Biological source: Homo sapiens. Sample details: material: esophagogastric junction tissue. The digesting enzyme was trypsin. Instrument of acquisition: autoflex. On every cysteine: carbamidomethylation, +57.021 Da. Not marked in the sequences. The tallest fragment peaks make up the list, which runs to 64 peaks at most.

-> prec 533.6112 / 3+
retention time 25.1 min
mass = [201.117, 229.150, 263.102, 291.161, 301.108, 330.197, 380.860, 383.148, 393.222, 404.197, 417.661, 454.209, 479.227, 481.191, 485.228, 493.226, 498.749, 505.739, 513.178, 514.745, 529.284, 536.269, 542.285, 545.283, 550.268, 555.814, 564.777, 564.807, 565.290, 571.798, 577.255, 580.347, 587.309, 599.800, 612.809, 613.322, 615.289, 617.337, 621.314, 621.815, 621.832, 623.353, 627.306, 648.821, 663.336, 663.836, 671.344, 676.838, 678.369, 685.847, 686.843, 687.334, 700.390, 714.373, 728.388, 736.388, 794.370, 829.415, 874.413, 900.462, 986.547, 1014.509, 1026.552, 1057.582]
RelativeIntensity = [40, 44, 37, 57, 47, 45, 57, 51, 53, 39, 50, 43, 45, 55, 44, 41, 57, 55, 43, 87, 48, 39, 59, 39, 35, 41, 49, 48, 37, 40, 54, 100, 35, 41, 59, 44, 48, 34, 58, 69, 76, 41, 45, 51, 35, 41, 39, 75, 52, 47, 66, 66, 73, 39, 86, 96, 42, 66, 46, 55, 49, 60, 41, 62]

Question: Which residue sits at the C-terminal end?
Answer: Leucine or isoleucine, written L/I.

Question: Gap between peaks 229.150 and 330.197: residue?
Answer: Measured gap 101.047 versus residue mass 101.048: a match to threonine (T).

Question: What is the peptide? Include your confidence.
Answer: GADINAPDKHHITPL, firm, 99%

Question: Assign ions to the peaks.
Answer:
  229.150 y2
  330.197 y3
  580.347 y5
  1057.582 y9
  529.284 y9^2+
  564.807 y10^2+
  621.832 y11^2+
  678.369 y12^2+
  685.847 b13^2+
  555.814 y10-H2O^2+
  613.322 y11-NH3^2+
  676.838 b13-H2O^2+